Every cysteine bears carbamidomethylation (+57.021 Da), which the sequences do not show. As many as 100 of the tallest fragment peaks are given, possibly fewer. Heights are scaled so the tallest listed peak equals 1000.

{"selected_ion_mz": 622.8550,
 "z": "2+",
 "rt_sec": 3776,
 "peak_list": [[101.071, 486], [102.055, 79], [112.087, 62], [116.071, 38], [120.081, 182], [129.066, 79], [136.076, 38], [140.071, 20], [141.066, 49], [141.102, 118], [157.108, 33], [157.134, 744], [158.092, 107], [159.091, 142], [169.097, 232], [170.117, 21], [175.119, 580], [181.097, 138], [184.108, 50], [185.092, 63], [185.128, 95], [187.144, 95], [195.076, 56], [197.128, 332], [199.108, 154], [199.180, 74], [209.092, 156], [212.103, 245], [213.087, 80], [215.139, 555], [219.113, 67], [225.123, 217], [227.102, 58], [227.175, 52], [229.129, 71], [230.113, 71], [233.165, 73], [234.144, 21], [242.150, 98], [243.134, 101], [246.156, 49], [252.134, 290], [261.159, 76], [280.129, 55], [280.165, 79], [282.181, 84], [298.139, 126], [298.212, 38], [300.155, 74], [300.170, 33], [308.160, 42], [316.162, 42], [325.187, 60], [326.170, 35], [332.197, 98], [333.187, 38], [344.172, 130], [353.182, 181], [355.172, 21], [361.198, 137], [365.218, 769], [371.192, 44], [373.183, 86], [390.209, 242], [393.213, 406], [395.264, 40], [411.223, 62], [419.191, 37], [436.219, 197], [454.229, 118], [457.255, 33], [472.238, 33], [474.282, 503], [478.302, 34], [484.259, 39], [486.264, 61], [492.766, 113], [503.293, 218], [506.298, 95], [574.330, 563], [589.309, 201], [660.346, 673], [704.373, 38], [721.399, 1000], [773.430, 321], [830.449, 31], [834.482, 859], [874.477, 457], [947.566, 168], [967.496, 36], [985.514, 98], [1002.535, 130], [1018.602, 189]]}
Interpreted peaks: 175.12 y1 | 246.16 y2 | 333.19 y3 | 390.21 y4 | 503.29 y5 | 574.33 y6 | 721.40 y7 | 834.48 y8 | 947.57 y9 | 474.28 y9²⁺ | 1018.60 y10 | 227.10 b2 | 298.14 b3 | 411.22 b4 | 157.11 y1-H2O | 158.09 y1-NH3 | 229.13 y2-NH3 | 316.16 y3-NH3 | 373.18 y4-NH3 | 486.26 y5-NH3 | 704.37 y7-NH3 | 209.09 b2-H2O | 280.13 b3-H2O | 393.21 b4-H2O | 506.30 b5-H2O | 102.06 a1 | 199.11 a2 | 141.10 PA-CO internal | 157.13 AI-CO internal | 169.10 PA internal | 185.13 AI internal | 199.18 IL-CO internal | 219.11 FA internal | 227.18 IL internal | 233.17 LF-CO internal | 242.15 ALG internal | 261.16 LF internal | 282.18 PAI internal | 298.21 AIL internal | 332.20 LFA internal | 395.26 PAIL internal | 112.09 immonium R-NH3 | 120.08 immonium F
Best match: EPAILFALGSAR
Confidence: confident, 99%
Also possible: none found
Modifications: none | Elemental formula: C57H93N15O16 | Share of listed intensity explained: 53% | Bonds covered: 10 of 11 | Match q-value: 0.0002 | Neutral mass: 1243.695 Da | Order not shown by the fragments: E1-P2

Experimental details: Sample source (organism): Synechococcus elongatus PCC 7942 = FACHB-805. The digestion used trypsin. Data acquired on Q Exactive.